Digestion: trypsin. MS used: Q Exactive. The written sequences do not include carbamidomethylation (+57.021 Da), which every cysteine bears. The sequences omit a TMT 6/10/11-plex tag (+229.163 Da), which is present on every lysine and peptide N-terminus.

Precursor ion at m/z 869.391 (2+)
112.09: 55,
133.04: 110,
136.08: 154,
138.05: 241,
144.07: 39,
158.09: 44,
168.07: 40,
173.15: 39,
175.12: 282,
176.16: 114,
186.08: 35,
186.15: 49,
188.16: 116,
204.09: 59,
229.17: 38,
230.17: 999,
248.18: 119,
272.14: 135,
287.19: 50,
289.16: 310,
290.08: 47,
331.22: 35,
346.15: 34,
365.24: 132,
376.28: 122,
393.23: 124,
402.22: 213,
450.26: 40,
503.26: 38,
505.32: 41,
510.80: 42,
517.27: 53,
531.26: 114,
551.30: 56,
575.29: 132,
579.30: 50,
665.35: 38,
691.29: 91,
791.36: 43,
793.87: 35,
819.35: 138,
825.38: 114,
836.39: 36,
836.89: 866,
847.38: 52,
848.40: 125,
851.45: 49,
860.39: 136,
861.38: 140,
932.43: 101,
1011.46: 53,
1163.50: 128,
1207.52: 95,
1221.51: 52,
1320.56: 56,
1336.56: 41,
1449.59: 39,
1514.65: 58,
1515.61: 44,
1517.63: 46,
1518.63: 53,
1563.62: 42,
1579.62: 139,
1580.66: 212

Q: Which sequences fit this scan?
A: GDECQLCEVENR - 99%

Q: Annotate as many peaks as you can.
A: 112.09 R-NH3 immonium, 133.04 C(cam) immonium, 158.09 y1-NH3, 175.12 y1, 230.17 intact tag, 272.14 y2-NH3, 287.19 b1, 289.16 y2, 402.22 b2, 503.26 a3, 517.27 y4, 531.26 b3, 691.29 b4, 791.36 a5, 819.35 b5, 860.39 parent-H2O++, 932.43 b6, 1207.52 y9, 1221.51 b8, 1320.56 b9, 1336.56 y10, 1449.59 b10